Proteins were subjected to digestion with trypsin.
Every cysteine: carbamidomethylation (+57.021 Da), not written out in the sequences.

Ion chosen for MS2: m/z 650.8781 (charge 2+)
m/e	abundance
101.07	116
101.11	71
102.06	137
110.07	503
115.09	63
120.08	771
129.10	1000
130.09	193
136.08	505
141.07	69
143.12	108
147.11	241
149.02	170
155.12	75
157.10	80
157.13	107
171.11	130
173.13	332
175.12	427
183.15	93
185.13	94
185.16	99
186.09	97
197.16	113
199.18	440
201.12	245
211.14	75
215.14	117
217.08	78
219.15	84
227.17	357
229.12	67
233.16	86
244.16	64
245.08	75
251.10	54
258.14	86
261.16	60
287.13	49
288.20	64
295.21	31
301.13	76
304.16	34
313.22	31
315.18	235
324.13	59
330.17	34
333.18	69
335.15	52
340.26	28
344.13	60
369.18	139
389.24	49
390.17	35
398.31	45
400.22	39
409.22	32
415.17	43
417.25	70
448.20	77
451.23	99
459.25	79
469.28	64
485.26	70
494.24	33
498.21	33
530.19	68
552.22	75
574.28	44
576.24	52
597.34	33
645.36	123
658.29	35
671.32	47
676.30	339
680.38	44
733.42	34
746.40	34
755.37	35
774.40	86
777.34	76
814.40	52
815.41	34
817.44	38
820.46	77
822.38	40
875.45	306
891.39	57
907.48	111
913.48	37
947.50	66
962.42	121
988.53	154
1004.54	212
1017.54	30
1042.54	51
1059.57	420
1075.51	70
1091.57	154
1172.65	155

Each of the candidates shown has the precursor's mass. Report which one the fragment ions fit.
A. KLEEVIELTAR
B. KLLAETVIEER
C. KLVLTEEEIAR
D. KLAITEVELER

It is D, KLAITEVELER.

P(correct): 0.99
Peak annotations: 101.11 [a(1)], 102.06 [Imm-E], 175.12 [y(1)], 287.13 [y(2)-NH3], 295.21 [b(3)-H2O], 304.16 [y(2)], 313.22 [b(3)], 400.22 [y(3)-NH3], 417.25 [y(3)], 645.36 [y(5)], 774.40 [y(6)], 875.45 [y(7)], 988.53 [y(8)], 1042.54 [y(9)-NH3], 1059.57 [y(9)], 1172.65 [y(10)]